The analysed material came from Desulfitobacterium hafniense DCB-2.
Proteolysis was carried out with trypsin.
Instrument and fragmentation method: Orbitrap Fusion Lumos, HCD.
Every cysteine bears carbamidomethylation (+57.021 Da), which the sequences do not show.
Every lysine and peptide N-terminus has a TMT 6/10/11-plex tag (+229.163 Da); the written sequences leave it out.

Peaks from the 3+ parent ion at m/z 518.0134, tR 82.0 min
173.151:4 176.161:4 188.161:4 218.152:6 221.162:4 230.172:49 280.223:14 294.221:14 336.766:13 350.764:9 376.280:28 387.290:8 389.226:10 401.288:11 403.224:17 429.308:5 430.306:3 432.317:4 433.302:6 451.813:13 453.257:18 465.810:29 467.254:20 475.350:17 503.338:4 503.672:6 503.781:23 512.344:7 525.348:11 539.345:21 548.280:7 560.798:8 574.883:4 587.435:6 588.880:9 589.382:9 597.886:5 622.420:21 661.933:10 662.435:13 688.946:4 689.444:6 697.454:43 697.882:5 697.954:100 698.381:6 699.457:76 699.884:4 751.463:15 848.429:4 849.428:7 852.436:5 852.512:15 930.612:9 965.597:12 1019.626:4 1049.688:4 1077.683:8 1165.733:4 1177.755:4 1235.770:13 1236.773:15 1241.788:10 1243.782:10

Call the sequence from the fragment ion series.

The precursor has m/z 518.0134 and charge 3+, which gives a neutral mass of 1551.018 Da.

y series read C-terminus first; origin at water plus a proton (19.018):
y1 376.280: +357.262 = K(+229.16)
y2 475.350: +99.070 = V
y3 622.420: +147.070 = F
y4 751.463: +129.043 = E
y5 852.512: +101.049 = T
y6 965.597: +113.085 = L/I
MH+ minus the last y ion: 586.43 = K(+229.16) with the terminal +229.16

The b ladder begins at 1.007 (a proton) and is read from the N-terminus:
b1 587.435: +586.428 = K(+229.16) with the terminal +229.16
b ion 930.612: +343.177 = an unassigned stretch
b ion 1077.683: +147.071 = F
Going from the last b ion to the whole peptide (MH+ minus water): 456.33 = a gap (could be K(+229.16) + V, in either order)

The matched peptide reads KLTEFVK and has a calculated mass of 1551.000 Da. The steps do not tell L from I, so the letters chosen there are not shown by the ladders.

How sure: 99%
Peak assignments: 376.28 (y1); 475.35 (y2); 622.42 (y3); 751.46 (y4); 852.51 (y5); 965.60 (y6); 587.44 (b1); 294.22 (b1 2+); 350.76 (b2 2+); 401.29 (b3 2+); 930.61 (b4); 465.81 (b4 2+); 1077.68 (b5); 539.35 (b5 2+); 588.88 (b6 2+); 1049.69 (a5); 230.17 (tag ion); 589.38 (b6 2+ isotope)